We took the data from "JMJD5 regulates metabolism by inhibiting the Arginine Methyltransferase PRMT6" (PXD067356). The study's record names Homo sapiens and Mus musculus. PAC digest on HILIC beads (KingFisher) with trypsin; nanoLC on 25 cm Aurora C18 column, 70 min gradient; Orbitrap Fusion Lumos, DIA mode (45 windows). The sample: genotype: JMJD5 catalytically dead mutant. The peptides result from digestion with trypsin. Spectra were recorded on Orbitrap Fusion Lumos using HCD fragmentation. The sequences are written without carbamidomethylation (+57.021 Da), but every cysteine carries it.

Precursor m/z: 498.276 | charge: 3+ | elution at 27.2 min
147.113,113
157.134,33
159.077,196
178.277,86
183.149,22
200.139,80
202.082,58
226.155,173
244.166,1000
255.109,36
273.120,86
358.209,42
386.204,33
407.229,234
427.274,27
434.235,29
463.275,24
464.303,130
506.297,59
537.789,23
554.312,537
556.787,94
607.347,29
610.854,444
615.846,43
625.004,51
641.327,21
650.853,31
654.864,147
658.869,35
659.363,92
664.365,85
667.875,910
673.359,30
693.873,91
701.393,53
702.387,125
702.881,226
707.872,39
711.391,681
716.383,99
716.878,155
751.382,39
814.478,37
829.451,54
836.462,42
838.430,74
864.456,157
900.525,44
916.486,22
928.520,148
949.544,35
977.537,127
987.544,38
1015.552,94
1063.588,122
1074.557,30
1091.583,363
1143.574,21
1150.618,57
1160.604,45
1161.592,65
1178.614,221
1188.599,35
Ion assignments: 147.113 -> y1, 159.077 -> b2, 202.082 -> SN internal, 226.155 -> y2-H2O, 244.166 -> y2, 255.109 -> b3-H2O, 273.120 -> b3, 358.209 -> a4, 386.204 -> b4, 407.229 -> y3, 506.297 -> y4, 554.312 -> y10(2+), 607.347 -> y5, 610.854 -> y11(2+), 658.869 -> y12-H2O(2+), 659.363 -> y12-NH3(2+), 664.365 -> y6, 667.875 -> y12(2+), 702.387 -> y13-H2O(2+), 702.881 -> y13-NH3(2+), 711.391 -> y13(2+), 829.451 -> b8, 838.430 -> y8
Ranking:
#1 ASNLLRSSGTVYPK (confidence 0.99)
Calculated mass: 1491.8045 Da
Bonds covered: 11 of 13
Protein: CD2-associated protein (CD2AP, Q9Y5K6)
Residues: 398-411
Precursor neutral mass: 1491.806 Da